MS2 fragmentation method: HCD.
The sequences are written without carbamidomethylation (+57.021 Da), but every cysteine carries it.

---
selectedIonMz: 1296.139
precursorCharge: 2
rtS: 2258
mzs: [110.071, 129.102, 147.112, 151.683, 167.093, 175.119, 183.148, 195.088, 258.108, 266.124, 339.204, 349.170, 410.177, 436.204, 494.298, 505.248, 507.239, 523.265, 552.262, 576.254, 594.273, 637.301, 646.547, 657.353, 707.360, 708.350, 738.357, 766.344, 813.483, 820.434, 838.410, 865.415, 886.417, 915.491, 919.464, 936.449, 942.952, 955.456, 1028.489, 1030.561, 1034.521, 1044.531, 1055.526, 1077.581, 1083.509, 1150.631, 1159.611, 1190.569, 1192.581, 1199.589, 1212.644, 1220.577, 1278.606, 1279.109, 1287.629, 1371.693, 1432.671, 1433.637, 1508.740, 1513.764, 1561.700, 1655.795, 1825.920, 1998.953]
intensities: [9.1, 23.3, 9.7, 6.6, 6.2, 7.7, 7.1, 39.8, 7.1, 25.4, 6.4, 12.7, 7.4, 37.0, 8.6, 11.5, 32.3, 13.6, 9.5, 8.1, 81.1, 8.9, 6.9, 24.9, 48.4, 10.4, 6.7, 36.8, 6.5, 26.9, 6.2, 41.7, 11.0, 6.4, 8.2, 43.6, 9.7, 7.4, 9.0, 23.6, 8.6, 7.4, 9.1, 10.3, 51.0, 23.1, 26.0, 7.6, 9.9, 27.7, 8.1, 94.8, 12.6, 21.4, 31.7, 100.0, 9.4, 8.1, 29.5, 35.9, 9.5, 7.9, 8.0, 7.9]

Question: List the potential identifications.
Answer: GHAGSINEVAFHPDEPIIISASSDK, probability 0.99

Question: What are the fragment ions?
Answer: 110.07 -> immonium H | 129.10 -> y1-H2O | 147.11 -> y1 | 167.09 -> a2 | 195.09 -> b2 | 266.12 -> b3 | 349.17 -> y3 | 410.18 -> b5 | 436.20 -> y4 | 505.25 -> b6-H2O | 507.24 -> y5 | 523.27 -> b6 | 552.26 -> PDEPI internal | 576.25 -> y6-H2O | 594.27 -> y6 | 637.30 -> b7 | 707.36 -> y7 | 766.34 -> b8 | 820.43 -> y8 | 865.42 -> b9 | 886.42 -> b17++ | 936.45 -> b10 | 942.95 -> b18++ | 1030.56 -> y10 | 1034.52 -> b20-NH3++ | 1055.53 -> a11 | 1083.51 -> b11 | 1159.61 -> y11 | 1190.57 -> y23-NH3++ | 1192.58 -> a12 | 1220.58 -> b12 | 1287.63 -> parent-NH3++ | 1371.69 -> y13 | 1432.67 -> b14 | 1508.74 -> y14 | 1561.70 -> b15 | 1655.80 -> y15 | 1825.92 -> y17

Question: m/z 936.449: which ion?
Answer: The peak at m/z 936.449 comes from b10, that is, the first 10 residues (GHAGSINEVA), charge 1+.

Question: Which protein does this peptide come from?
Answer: U5 small nuclear ribonucleoprotein 40 kDa protein (SNRNP40, Q96DI7), residues 325 to 349.

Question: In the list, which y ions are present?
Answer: y1, y3, y4, y5, y6, y7, y8, y10, y11, y13, y14, y15 and y17.